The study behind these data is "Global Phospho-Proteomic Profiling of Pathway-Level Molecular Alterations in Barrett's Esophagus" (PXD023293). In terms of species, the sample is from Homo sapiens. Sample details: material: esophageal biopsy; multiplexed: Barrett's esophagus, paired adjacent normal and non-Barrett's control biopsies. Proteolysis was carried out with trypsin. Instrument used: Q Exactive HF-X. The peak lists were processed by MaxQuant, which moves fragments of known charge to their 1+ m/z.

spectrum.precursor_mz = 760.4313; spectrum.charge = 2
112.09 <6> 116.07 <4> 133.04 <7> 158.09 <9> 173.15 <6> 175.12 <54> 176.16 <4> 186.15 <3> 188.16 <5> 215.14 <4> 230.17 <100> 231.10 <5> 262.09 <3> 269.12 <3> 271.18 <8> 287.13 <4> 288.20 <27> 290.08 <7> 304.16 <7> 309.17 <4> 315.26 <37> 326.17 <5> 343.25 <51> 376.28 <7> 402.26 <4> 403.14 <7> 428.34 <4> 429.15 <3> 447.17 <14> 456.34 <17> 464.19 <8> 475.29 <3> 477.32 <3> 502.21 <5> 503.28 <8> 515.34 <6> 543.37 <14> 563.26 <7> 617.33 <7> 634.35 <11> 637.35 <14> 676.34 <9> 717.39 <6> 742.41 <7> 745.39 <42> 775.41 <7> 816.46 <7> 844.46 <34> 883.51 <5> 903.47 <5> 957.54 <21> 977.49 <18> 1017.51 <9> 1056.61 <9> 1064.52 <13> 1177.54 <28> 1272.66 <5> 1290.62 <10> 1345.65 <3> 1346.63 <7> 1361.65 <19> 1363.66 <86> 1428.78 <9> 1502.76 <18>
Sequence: (tmt)-LISPQDC(cam)TK(tmt)
ID confidence: firm, 98%
Theoretical neutral mass: 1518.8482 Da
Precursor mass error: -0.1 ppm
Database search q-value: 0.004
Protein match: Kallikrein-7 (KLK7, P49862)
Protein's organism: Homo sapiens
Precursor neutral mass: 1518.848 Da
Stretches of unproven order: P4-D6
Ions assigned:
- 376.28: y1
- 477.32: y2
- 637.35: y3
- 977.49: y6
- 1064.52: y7
- 343.25: b1
- 456.34: b2
- 543.37: b3
- 883.51: b6
- 315.26: a1
- 428.34: a2
- 133.04: C(cam) immonium
- 230.17: whole tag